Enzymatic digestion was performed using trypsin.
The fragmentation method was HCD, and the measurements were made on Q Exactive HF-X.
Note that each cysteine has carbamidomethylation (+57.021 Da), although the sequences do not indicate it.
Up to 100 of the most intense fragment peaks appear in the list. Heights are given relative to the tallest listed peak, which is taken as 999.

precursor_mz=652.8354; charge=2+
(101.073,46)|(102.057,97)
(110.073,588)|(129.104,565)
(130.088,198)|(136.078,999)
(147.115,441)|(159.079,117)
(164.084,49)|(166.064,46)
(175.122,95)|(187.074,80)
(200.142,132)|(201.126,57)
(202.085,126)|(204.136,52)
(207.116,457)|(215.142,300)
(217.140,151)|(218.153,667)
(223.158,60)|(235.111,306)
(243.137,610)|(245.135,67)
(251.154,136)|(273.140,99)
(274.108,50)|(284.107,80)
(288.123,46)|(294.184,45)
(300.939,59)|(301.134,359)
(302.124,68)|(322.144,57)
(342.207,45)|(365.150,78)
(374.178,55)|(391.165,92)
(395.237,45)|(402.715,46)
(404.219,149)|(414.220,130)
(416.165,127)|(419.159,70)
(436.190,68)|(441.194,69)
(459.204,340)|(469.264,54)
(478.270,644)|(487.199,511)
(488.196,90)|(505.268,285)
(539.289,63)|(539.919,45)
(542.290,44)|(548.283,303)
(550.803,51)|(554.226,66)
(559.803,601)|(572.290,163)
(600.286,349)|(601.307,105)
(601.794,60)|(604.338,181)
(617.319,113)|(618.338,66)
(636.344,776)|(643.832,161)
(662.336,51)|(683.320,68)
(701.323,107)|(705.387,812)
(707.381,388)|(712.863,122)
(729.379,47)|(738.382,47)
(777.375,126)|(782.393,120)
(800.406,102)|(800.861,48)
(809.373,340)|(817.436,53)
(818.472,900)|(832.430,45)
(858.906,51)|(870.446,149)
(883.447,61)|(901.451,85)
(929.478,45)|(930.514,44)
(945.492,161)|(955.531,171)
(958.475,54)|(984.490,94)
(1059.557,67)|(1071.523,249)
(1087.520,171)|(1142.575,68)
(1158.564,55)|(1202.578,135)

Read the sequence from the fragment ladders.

Neutral mass 1303.656 Da (precursor m/z 652.8354, 2+).

The y-ion series, read from the C-terminus, with a start of 19.018 (water plus a proton):
y1 147.115: +128.097 = K
y2 218.153: +71.038 = A
y(n) 404.219: +186.066 = a mass that would fit W, or A + D, or E + G
y(n) 505.268: +101.049 = T
y(n) 604.338: +99.070 = V
y(n) 705.387: +101.049 = T
y(n) 818.472: +113.085 = L/I
y(n) 955.531: +137.059 = H
From the end of the y ladder to the whole peptide (MH+): 349.13 = a mass that would fit W + Y

With a proton (1.007) as the starting point, the b ladder from the N-terminus reads:
b(n) 187.074: +186.067 = a mass that would fit W, or A + D, or E + G
b(n) 487.199: +300.125 = a mass that would fit H + Y, or N + W
b(n) 600.286: +113.087 = L/I
b(n) 800.406: +200.120 = a mass that would fit L/I + S, or T + V
b(n) 901.451: +101.045 = T
b(n) 958.475: +57.024 = G
b(n) 1087.520: +129.045 = E
b(n) 1158.564: +71.044 = A
Subtract the last b ion from the whole peptide (MH+, less water): 128.09 = K

Across the two ladders, b 187.074 to the complement of y 955.531: 163.07 = Y

The steps fix <gap 186.067>YHLTVTGEAK, where a mass stands for residues that they leave open. L = Leu or Ile.

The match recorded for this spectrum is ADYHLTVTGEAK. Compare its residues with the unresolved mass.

AD accounts for the 186.067 gap (calc. 186.064).
Its calculated mass is 1303.641 Da, and the precursor gives 1303.656.

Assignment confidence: 0.99
Annotated peaks:
147.115  y1
218.153  y2
404.219  y4
505.268  y5
604.338  y6
705.387  y7
818.472  y8
955.531  y9
478.270  y9^2+
559.803  y10^2+
617.319  y11^2+
187.074  b2
487.199  b4
600.286  b5
800.406  b7
901.451  b8
958.475  b9
1087.520  b10
1158.564  b11
129.104  y1-18
130.088  y1-17
200.142  y2-18
201.126  y2-17
469.264  y9-18^2+
550.803  y10-18^2+
683.320  b6-18
782.393  b7-18
883.447  b8-18
159.079  a2
322.144  a3
459.204  a4
572.290  a5
643.832  parent-18^2+
215.142  int LT
223.158  int HL-28
251.154  int HL
273.140  int YH-28
288.123  int TGE
301.134  int YH
414.220  int YHL
416.165  int DYH
102.057  imm. E
110.073  imm. H
136.078  imm. Y